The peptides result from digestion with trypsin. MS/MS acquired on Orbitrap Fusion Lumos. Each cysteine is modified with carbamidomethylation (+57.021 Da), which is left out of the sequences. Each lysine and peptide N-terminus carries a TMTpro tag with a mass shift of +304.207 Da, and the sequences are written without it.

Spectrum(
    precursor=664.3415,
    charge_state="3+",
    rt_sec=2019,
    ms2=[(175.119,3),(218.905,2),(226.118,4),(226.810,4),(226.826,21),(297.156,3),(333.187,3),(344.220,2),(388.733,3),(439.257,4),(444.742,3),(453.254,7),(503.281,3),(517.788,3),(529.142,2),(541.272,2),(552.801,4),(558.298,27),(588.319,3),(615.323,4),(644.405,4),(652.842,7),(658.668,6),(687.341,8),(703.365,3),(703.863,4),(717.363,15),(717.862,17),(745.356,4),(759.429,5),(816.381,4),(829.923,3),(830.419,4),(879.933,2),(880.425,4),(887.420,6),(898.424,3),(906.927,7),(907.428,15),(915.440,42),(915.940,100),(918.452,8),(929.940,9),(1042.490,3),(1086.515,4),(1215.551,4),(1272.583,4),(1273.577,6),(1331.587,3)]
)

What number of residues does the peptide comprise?
15 residues.

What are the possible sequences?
{"SLRDEQAAEEPQASR": "99%"}

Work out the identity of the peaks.
| m/z | ion |
|---|---|
| 175.119 | y(1) |
| 333.187 | y(3) |
| 558.298 | y(5) |
| 687.341 | y(6) |
| 816.381 | y(7) |
| 887.420 | y(8) |
| 1086.515 | y(10) |
| 1215.551 | y(11) |
| 388.733 | b(4)++ |
| 453.254 | b(5)++ |
| 552.801 | b(7)++ |
| 588.319 | b(8)++ |
| 652.842 | b(9)++ |
| 717.363 | b(10)++ |
| 829.923 | b(12)++ |
| 541.272 | y(5)-NH3 |
| 644.405 | b(3)-NH3 |
| 759.429 | b(4)-NH3 |
| 444.742 | b(5)-NH3++ |
| 658.668 | prec-NH3+++ |
| 297.156 | internal PQA |
| 717.862 | b(10)++ 13C |
| 830.419 | b(12)++ 13C |

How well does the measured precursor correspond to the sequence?
That is an error of -0.7 ppm, since the calculated m/z is 664.3420.

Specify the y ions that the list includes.
y1, y3, y5, y6, y7, y8, y10 and y11.

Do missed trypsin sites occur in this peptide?
1 found, after R3.